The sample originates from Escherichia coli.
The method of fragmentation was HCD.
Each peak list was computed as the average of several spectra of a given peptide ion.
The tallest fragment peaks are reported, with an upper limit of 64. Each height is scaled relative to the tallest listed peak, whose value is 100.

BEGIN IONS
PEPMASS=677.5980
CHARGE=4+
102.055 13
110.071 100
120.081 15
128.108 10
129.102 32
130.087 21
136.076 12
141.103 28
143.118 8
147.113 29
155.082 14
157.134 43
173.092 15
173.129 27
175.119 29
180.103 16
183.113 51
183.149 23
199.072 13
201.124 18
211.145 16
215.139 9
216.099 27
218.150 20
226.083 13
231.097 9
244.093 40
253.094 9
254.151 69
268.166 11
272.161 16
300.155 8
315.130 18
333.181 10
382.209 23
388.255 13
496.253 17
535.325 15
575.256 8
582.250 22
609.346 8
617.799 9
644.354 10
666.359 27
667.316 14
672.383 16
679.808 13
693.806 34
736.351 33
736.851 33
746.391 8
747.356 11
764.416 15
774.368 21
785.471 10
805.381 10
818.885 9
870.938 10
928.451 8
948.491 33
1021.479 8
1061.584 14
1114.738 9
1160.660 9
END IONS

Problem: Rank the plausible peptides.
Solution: VTALPAIADDSGLAVDVLGGAPGIYSAR, carrying a potassium ion in place of a proton (+37.956 Da) at an undetermined site
Est. probability: 99%
Also possible: none found

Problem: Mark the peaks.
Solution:
254.151 → b3-H2O
183.113 → b2-H2O
948.491 → y10
175.119 → y1
173.129 → a2
666.359 → y6
382.209 → y7 2+
201.124 → b2
496.253 → y4
272.161 → b3
535.325 → b6-H2O
1061.584 → y11
136.076 → immonium Y
268.166 → int. PGI
870.938 → y18 2+
1021.479 → y21 2+
746.391 → y7-NH3
300.155 → int. IAD
928.451 → y19 2+